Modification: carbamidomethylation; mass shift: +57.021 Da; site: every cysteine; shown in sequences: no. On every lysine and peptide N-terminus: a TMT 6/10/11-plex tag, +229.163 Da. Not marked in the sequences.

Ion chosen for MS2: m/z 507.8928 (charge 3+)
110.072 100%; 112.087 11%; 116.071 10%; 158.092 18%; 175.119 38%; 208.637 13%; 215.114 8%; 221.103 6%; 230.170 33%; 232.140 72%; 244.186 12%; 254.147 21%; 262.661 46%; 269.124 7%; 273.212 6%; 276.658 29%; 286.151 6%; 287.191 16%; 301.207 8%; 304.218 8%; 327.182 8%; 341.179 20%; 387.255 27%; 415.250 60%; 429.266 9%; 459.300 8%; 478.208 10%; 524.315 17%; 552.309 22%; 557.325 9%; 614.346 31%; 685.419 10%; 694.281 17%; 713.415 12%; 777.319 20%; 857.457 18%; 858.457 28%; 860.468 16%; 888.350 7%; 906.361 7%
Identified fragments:
175.119	y1 +R
232.140	y2 +G
478.208	y4 +MD
694.281	y6 +SE
287.191	b1 +G
415.250	b2 +Q
552.309	b3 +H
276.658	b3++
341.179	b4++ +E
158.092	y1-NH3
215.114	y2-NH3
777.319	y7-CH4SO
906.361	y8-CH4SO
387.255	a2
524.315	a3
110.072	imm. H
112.087	imm. R-NH3
230.170	intact tag
Peptide matches: {"GQHEM(ox)SEMDGR": "confident"}
Modifications: oxidation on M5
Chemical formula: C56[13C]4H97N18[15N]O23S2
Monoisotopic mass: 1520.6551 Da
Precursor error: +1.0 ppm
Source protein: Desmoglein-2 (DSG2, Q14126)
Organism: Homo sapiens
Order not shown by the fragments: S6-E7, M8-D9

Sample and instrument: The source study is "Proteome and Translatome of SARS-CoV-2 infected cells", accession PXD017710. Sample organism: Homo sapiens. Sample conditions: run type: fraction series; material: cells; fraction: 3. The protein sample was treated with trypsin for digestion. Mass spectrometer Q Exactive HF, fragmentation HCD.